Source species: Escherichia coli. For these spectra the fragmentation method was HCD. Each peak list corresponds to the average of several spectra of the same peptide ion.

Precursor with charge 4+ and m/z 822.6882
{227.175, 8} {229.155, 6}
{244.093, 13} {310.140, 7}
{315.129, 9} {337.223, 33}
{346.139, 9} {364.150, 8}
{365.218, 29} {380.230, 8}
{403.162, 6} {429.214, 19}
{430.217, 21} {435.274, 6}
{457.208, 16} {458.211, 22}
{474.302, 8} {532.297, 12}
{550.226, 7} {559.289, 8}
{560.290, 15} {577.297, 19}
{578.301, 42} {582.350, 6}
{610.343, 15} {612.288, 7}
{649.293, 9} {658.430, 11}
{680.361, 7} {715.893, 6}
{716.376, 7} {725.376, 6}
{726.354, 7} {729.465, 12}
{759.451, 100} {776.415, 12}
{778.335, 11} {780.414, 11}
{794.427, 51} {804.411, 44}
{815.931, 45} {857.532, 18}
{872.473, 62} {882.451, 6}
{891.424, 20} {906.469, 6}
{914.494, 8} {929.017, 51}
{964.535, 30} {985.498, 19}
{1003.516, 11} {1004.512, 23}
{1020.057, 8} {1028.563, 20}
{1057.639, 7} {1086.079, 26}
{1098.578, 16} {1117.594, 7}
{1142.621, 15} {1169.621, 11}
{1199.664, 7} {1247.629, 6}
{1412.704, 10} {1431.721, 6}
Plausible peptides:
* FSEWVELLLDQALLAERGTLEDPNLFIR (almost certain)
Modifications: none | Formula: C151H235N37O45 | Calculated mass: 3286.7238 Da | Matched intensity: 49% | Protein: Chaperone protein HtpG (htpG, P0A6Z3) | Position in protein: 589-616 | Species: Escherichia coli | Stretches of unproven order: F1-E3, R17-L20, E21-D22, P23-L25, F26-R28
Identified fragments: 435.27: y3; 759.45: y6; 380.23: y6(2+); 1003.52: y8; 715.89: y12(2+); 780.41: y13(2+); 815.93: y14(2+); 872.47: y15(2+); 929.02: y16(2+); 964.54: y17(2+); 1028.56: y18(2+); 1086.08: y19(2+); 1142.62: y20(2+); 364.15: b3; 550.23: b4; 649.29: b5; 778.34: b6; 891.42: b7; 1004.51: b8; 1117.59: b9; 1431.72: b12; 1020.06: y18-NH3(2+); 346.14: b3-H2O; 227.18: int LL; 244.09: int DQ; 315.13: int DQA; 403.16: int SEW